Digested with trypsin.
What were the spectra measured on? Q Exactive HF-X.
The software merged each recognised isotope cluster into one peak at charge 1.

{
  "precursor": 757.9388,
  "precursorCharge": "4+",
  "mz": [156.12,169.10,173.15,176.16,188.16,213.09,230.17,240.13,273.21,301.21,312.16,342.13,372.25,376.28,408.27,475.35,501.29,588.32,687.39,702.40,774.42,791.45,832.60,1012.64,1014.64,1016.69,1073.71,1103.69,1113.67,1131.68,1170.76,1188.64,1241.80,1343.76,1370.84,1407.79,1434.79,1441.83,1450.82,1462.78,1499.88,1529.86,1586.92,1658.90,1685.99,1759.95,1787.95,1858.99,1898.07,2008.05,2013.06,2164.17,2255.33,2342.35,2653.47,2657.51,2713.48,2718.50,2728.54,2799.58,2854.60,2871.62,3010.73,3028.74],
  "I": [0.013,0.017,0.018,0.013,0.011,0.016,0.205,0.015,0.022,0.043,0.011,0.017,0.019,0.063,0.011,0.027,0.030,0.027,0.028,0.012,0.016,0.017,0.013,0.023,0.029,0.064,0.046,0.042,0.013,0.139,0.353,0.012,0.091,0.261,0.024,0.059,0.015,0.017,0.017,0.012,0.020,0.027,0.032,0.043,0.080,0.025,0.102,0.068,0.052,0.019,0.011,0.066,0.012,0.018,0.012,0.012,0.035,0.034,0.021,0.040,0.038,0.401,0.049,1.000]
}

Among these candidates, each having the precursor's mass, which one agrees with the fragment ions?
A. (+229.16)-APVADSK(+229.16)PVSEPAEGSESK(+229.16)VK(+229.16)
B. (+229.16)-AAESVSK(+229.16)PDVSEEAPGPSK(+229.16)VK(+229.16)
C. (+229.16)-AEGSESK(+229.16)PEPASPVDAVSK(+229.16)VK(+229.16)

The answer is B. b and y ions matched: 6 for A, 30 for B and 6 for C.

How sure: firm, 99%
Fragment ions: y1 (376.28) | y2 (475.35) | y3 (832.60) | y5 (1016.69) | y6 (1073.71) | y7 (1170.76) | y8 (1241.80) | y9 (1370.84) | y10 (1499.88) | y11 (1586.92) | y12 (1685.99) | y14 (1898.07) | y15 (2255.33) | y16 (2342.35) | y19 (2657.51) | y20 (2728.54) | b1 (301.21) | b2 (372.25) | b3 (501.29) | b4 (588.32) | b5 (687.39) | b6 (774.42) | b7 (1131.68) | b9 (1343.76) | b11 (1529.86) | b12 (1658.90) | b13 (1787.95) | b14 (1858.99) | b16 (2013.06) | b20 (2653.47) | b7-H2O (1113.67) | a1 (273.21) | a7 (1103.69) | a13 (1759.95) | precursor (3028.74) | int(AP) (169.10) | int(PD) (213.09) | int(PDV) (312.16) | intact tag (230.17)